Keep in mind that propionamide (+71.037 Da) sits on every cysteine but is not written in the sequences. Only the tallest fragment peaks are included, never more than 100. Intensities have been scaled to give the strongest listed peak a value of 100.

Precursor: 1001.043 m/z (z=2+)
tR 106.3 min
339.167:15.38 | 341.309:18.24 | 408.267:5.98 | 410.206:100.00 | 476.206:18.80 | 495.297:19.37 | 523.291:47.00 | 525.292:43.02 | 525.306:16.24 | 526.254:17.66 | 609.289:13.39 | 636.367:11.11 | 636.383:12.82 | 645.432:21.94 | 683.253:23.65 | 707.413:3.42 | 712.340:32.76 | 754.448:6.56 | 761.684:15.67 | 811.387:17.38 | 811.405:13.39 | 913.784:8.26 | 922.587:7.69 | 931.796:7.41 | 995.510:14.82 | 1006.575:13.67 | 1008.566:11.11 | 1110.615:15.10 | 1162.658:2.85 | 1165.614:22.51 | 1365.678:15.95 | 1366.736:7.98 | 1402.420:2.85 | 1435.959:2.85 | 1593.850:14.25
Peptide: (-18.01)-EVQALIAEGIALVWESYK, 75%
Precursor neutral mass: 2000.071 Da
Fragment ions: b3 339.167 | b4 410.206 | a5 495.297 | b5 523.291 | y4 526.254 | b6 636.367 | b7 707.413 | y5 712.340 | y6 811.405 | y8 995.510 | b10 1006.575 | y10 1165.614 | y12 1365.678

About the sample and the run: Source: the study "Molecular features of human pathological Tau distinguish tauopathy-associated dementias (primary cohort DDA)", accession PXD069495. Organism: Homo sapiens. The proteins underwent trypsin digestion. Instrument | timsTOF Pro.